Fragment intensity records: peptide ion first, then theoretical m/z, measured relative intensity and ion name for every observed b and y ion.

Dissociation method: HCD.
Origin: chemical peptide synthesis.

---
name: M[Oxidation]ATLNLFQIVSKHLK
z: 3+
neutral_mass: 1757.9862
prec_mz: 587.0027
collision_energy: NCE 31
mzs: [147.113, 219.080, 260.197, 320.127, 356.229, 397.256, 412.771, 433.212, 476.801, 525.351, 547.254, 550.335, 606.877, 612.383, 660.339, 663.898, 711.451, 720.440, 750.406, 770.964, 806.483, 824.535, 952.594, 1099.662]
intensities: [73, 80, 49, 18, 21, 36, 16, 5, 14, 10, 11, 50, 24, 59, 35, 72, 100, 64, 14, 99, 41, 76, 46, 26]
assignment: ["y1", "b2", "y2", "b3", "y6^2", "y3", "y7^2", "b4", "y8^2", "y4", "b5", "y9^2", "y10^2", "y5", "b6", "y11^2", "y6", "y12^2", "b13^2", "y13^2", "y14^2", "y7", "y8", "y9"]

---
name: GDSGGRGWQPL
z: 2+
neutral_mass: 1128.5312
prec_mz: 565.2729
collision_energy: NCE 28
mzs: [132.102, 173.056, 229.155, 260.088, 357.213, 387.170, 451.199, 499.726, 530.232, 587.253, 773.333, 813.437, 870.458, 901.391, 957.490]
intensities: [4, 3, 100, 1, 1, 2, 4, 3, 2, 1, 8, 3, 2, 74, 2]
assignment: ["y1", "b2", "y2", "b3", "y3", "b8^2", "b9^2", "b10^2", "b6", "b7", "b8", "y7", "y8", "b9", "y9"]

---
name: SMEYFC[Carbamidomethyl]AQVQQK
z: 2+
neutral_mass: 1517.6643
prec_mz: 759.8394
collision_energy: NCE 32
mzs: [147.113, 219.080, 275.171, 348.122, 403.230, 431.216, 502.298, 701.394, 861.425, 1008.493, 1171.556]
intensities: [32, 87, 18, 100, 51, 11, 36, 50, 58, 58, 39]
assignment: ["y1", "b2", "y2", "b3", "y3", "y7^2", "y4", "y6", "y7", "y8", "y9"]

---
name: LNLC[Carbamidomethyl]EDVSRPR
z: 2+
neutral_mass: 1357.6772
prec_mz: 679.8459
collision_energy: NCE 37
mzs: [175.119, 228.134, 272.172, 307.690, 341.218, 365.204, 428.273, 429.725, 509.740, 515.305, 566.282, 614.373, 623.304, 729.400, 745.319, 844.387, 858.443, 1018.473, 1087.520, 1131.557, 1184.573, 1245.600]
intensities: [21, 100, 43, 37, 22, 9, 3, 2, 18, 11, 34, 34, 34, 10, 6, 2, 11, 19, 10, 7, 4, 1]
assignment: ["y1", "b2", "y2", "y5^2", "b3", "y6^2", "y3", "y7^2", "y8^2", "y4", "y9^2", "y5", "y10^2", "y6", "b6", "b7", "y7", "y8", "b9", "y9", "b10", "y10"]

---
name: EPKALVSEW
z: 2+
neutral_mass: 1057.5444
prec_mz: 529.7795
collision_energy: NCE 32
mzs: [205.097, 334.140, 426.235, 539.319, 638.387, 725.419, 854.462]
intensities: [100, 3, 3, 4, 5, 8, 9]
assignment: ["y1", "y2", "b4", "b5", "b6", "b7", "b8"]

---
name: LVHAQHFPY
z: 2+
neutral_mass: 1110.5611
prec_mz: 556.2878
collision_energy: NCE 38
mzs: [182.081, 213.160, 279.134, 343.690, 350.219, 417.224, 421.256, 426.202, 465.751, 499.746, 549.314, 563.261, 686.373, 691.320, 762.357, 833.442, 899.416]
intensities: [3, 2, 100, 5, 17, 1, 9, 4, 1, 1, 12, 1, 9, 1, 1, 2, 1]
assignment: ["y1", "b2", "y2", "b6^2", "b3", "b7^2", "b4", "y3", "b8^2", "y8^2", "b5", "y4", "b6", "y5", "y6", "b7", "y7"]

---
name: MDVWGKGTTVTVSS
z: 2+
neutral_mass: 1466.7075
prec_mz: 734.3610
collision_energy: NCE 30
mzs: [106.050, 193.082, 247.075, 292.150, 346.143, 393.198, 488.731, 532.222, 538.266, 588.790, 611.327, 638.324, 681.840, 717.339, 774.360, 875.408, 879.478, 936.500, 976.456, 1075.524, 1122.579, 1176.572, 1275.640]
intensities: [10, 94, 100, 12, 78, 11, 7, 28, 5, 31, 3, 2, 9, 10, 7, 13, 3, 21, 23, 29, 18, 29, 6]
assignment: ["y1", "y2", "b2", "y3", "b3", "y4", "b9^2", "b4", "b10^2", "b11^2", "y12^2", "b12^2", "b13^2", "b6", "b7", "b8", "y9", "y10", "b9", "b10", "y11", "b11", "b12"]

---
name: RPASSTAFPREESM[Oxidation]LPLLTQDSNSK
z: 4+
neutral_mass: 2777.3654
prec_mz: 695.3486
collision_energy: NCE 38
mzs: [147.113, 234.145, 348.188, 435.220, 550.247, 665.331, 667.347, 671.347, 678.305, 708.847, 779.353, 782.365, 818.416, 838.907, 892.437, 915.468, 943.975, 1005.521, 1102.574]
intensities: [32, 14, 14, 33, 39, 41, 14, 27, 21, 71, 61, 100, 30, 48, 44, 8, 11, 16, 23]
assignment: ["y1", "y2", "y3", "y4", "y5", "b12^2", "b18^3", "b7", "y6", "b13^2", "y7", "b14^2", "b8", "b15^2", "y8", "b9", "b17^2", "y9", "y10"]

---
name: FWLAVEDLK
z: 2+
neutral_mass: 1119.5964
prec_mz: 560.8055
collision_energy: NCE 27
mzs: [147.113, 260.197, 334.155, 375.224, 394.232, 447.239, 487.271, 504.266, 518.276, 603.335, 617.345, 674.372, 746.387, 787.456, 861.414, 973.535]
intensities: [2, 9, 62, 4, 1, 8, 3, 6, 3, 13, 1, 44, 1, 100, 1, 8]
assignment: ["y1", "y2", "b2", "y3", "y7^2", "b3", "y8^2", "y4", "b4", "y5", "b5", "y6", "b6", "y7", "b7", "y8"]